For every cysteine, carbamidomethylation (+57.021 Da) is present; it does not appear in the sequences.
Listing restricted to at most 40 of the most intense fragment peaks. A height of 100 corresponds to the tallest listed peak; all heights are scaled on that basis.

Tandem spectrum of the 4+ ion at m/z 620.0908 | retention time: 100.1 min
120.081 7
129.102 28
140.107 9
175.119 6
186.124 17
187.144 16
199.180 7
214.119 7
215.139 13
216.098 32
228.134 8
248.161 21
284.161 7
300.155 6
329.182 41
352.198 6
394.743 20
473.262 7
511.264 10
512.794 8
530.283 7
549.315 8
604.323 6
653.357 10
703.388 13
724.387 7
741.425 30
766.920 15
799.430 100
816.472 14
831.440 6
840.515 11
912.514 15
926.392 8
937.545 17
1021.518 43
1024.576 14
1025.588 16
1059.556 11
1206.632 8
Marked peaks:
mz,ion
1021.518,y9
129.102,y1-H2O
248.161,y2
186.124,int. GK
187.144,int. TI-CO
766.920,y15++
816.472,b8
215.139,int. TI
703.388,b7
1059.556,b11
511.264,y9++
653.357,y12++
228.134,int. GGL
549.315,b5
1206.632,y11
530.283,b11++
473.262,b9++
120.081,immonium F
724.387,y6
300.155,int. GLE
831.440,y16++
352.198,b7++
Top hit: VK(+56.03)AHGPGLEGGLVGKPAEFTIDTK (40%)
Neutral mass: 2476.334 Da

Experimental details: The study covers Escherichia coli and Homo sapiens. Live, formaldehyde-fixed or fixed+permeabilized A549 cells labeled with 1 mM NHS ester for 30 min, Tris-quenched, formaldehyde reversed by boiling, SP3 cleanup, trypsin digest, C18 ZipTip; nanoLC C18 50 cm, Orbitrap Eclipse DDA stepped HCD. Sample conditions: strain: A549; material: cells; treatment: no fixation; dose: 1 mM labeling reagent; time: 30 min labeling; medium: Ham's F-12K with 10% FBS. Protease for the digest: trypsin. Mass spectrometer: Orbitrap Eclipse. Fragmentation method: HCD.